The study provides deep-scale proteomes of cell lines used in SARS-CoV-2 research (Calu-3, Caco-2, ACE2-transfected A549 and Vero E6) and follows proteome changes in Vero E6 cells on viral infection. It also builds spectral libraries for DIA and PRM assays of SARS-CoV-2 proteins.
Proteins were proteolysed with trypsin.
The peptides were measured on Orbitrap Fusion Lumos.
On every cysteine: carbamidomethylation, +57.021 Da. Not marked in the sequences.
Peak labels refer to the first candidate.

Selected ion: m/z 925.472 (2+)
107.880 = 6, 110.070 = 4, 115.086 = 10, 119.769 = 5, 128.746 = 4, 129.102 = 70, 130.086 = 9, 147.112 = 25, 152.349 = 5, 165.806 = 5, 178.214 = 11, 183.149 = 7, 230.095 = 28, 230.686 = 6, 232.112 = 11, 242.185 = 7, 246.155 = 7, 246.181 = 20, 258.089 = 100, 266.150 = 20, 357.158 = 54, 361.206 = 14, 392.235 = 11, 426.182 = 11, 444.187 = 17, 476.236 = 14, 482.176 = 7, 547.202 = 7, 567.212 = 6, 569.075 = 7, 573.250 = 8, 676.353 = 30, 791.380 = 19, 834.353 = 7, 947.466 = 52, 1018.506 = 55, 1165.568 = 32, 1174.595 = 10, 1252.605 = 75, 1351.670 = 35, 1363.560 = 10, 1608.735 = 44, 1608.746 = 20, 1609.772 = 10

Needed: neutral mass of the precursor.
1848.929 Da = 2 × (m/z − 1.00728).

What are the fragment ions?
147.112  y1+ +K
246.181  y2+ +V
361.206  y3+ +D
476.236  y4+ +D
676.353  y6+ +SL
791.380  y7+ +D
947.466  y9+ +GV
1018.506  y10+ +A
1165.568  y11+ +F
1252.605  y12+ +S
1351.670  y13+ +V
1608.746  y15+ +PC
242.185  b2+ +KL
1174.595  b11+
129.102  y1-H2O+
130.086  y1-NH3+
230.095  internal PC-CO
258.089  internal PC
357.158  internal PCV
444.187  internal PCVS

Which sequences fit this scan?
1. KLPCVSFAGVDSLDDVK (confidence 0.99)

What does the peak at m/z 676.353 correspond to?
The ion observed at m/z 676.353 is y6+. It represents the last 6 residues (SLDDVK), charge 1+.

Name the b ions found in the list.
b2 and b11.

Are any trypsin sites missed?
1 skipped, after K1.

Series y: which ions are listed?
y1, y2, y3, y4, y6, y7, y9, y10, y11, y12, y13 and y15.